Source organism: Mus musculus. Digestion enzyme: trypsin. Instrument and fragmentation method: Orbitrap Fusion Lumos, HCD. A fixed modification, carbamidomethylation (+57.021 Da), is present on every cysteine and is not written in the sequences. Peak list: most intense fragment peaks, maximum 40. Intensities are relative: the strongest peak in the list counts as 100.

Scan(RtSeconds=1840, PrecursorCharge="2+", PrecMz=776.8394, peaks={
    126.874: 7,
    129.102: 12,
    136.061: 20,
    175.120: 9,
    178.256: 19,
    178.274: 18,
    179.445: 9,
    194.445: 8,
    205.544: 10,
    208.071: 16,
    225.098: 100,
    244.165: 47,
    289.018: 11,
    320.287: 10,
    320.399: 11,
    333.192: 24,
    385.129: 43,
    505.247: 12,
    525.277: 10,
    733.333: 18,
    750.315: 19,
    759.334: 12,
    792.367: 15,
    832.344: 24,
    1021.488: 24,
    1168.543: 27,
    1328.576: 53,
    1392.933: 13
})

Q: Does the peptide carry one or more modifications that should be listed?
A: The answer is no.

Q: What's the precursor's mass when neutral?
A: Take the m/z, subtract 1.00728, multiply what remains by 2, and you get 1551.664 Da.

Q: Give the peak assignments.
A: 129.102 (y_1-18), 225.098 (b_2), 244.165 (y_2), 385.129 (b_3), 733.333 (y_12(2+)), 792.367 (y_7), 832.344 (b_7), 1021.488 (y_9), 1168.543 (y_10), 1328.576 (y_11)

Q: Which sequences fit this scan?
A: SHCFTQAMMSQPK [0.99]

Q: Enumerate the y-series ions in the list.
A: y2, y7, y9, y10, y11 and y12.

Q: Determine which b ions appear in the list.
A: b2, b3 and b7.

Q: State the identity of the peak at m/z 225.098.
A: That peak, m/z 225.098, is b_2: the first 2 residues (SH), charge 1+.